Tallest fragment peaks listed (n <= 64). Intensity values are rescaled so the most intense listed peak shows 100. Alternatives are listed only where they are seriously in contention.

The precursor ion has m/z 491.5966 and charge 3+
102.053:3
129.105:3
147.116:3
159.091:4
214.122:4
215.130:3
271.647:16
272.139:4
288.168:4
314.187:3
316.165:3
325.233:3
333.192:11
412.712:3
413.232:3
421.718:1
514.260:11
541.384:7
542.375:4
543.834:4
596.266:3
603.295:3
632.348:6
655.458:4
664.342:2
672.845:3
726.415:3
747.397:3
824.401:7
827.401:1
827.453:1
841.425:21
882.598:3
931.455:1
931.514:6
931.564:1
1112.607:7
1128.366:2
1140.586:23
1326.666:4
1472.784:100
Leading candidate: RRNDALDWLWK
Reliability: 99%
PTMs: none
Elemental formula: C67H101N21O17
Calculated mass: 1471.7684 Da
Error: -0.3 ppm
Explained intensity: 73%
Protein match: Hyaluronidase (SPAM1, A0A8D0XRK2)
Protein positions: 244-254
Observed mass: 1471.768 Da
What each peak is: 159.091 is immonium W, 215.130 is y3-NH3++, 271.647 is b4++, 316.165 is y2-NH3, 333.192 is y2, 412.712 is b7-NH3++, 514.260 is b8++, 632.348 is y4, 747.397 is y5, 824.401 is b7-NH3, 841.425 is b7, 931.514 is y7, 1140.586 is b9, 1326.666 is b10, 1472.784 is precursor

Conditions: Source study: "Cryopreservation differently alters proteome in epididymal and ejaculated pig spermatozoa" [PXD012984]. In terms of species, the sample is from Sus scrofa domesticus. The study compares the proteome of fresh and frozen-thawed boar spermatozoa taken from the cauda epididymis and from the ejaculate of the same boars, which differ in how well they survive freezing. Four sperm sources (fresh and frozen-thawed, epididymal and ejaculated) were quantified by SWATH with three technical replicates each. Sample conditions: material: spermatozoa. Digestion of the proteins employed trypsin. Measurements were performed with TripleTOF 5600 as the instrument.